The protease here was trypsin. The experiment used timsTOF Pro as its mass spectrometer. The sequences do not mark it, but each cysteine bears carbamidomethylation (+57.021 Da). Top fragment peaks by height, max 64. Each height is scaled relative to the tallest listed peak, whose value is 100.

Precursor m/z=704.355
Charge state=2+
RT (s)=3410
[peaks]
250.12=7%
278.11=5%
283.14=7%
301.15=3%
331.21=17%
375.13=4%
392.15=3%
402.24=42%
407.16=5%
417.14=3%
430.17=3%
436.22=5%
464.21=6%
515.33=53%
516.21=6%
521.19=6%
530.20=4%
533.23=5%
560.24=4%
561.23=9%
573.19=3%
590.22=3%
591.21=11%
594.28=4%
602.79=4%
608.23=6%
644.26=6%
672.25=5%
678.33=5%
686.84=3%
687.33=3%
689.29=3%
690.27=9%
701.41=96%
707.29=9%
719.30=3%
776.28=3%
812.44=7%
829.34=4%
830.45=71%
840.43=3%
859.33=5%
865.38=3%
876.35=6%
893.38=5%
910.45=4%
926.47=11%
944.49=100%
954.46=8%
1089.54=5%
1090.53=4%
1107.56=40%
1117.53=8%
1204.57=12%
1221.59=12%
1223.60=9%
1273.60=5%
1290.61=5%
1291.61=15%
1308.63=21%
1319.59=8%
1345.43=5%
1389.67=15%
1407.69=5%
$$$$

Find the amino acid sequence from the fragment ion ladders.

Precursor neutral mass is 1406.695 Da (m/z 704.355, charge state 2+).

y series | from C-terminus | start H2O + H+ (19.018):
y ion 331.21: +312.19 = possibly R + R
y ion 402.24: +71.03 = A
y ion 515.33: +113.09 = L/I
y ion 701.41: +186.08 = W
y ion 830.45: +129.04 = E
y ion 944.49: +114.04 = N
y ion 1107.56: +163.07 = Y
y ion 1221.59: +114.03 = N
y ion 1308.63: +87.04 = S
Step from the final y ion to the whole peptide (MH+): 99.07 = V

b-ion series, N-terminus onward, starting at 1.007 (a proton):
b ion 301.15: +300.14 = a gap that this step does not resolve
b ion 464.21: +163.06 = Y
b ion 707.29: +243.08 = tentatively D + Q, or E + N, order unknown
b ion 893.38: +186.09 = W

That gives VSNYNEWLA<gap 312.19>; these steps do not settle the rest. Leu and Ile weigh the same, so both are written L.

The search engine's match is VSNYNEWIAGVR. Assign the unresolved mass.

312.19 = GVR (calculated 312.191)
The whole peptide comes to 1406.694 Da, against 1406.695 measured.

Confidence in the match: confident, 99%
Peak labels: 331.21 -> y3, 402.24 -> y4, 515.33 -> y5, 701.41 -> y6, 830.45 -> y7, 944.49 -> y8, 1107.56 -> y9, 1221.59 -> y10, 1308.63 -> y11, 301.15 -> b3, 464.21 -> b4, 707.29 -> b6, 893.38 -> b7, 812.44 -> y7-H2O, 1089.54 -> y9-H2O, 1090.53 -> y9-NH3, 1204.57 -> y10-NH3, 602.79 -> y10-NH3++, 1290.61 -> y11-H2O, 1291.61 -> y11-NH3, 283.14 -> b3-H2O, 560.24 -> b5-H2O, 561.23 -> b5-NH3, 689.29 -> b6-H2O, 690.27 -> b6-NH3, 876.35 -> b7-NH3, 436.22 -> a4, 865.38 -> a7, 1407.69 -> precursor, 250.12 -> int(NY-CO), 278.11 -> int(NY), 407.16 -> int(YNE), 430.17 -> int(NEW), 521.19 -> int(NYNE)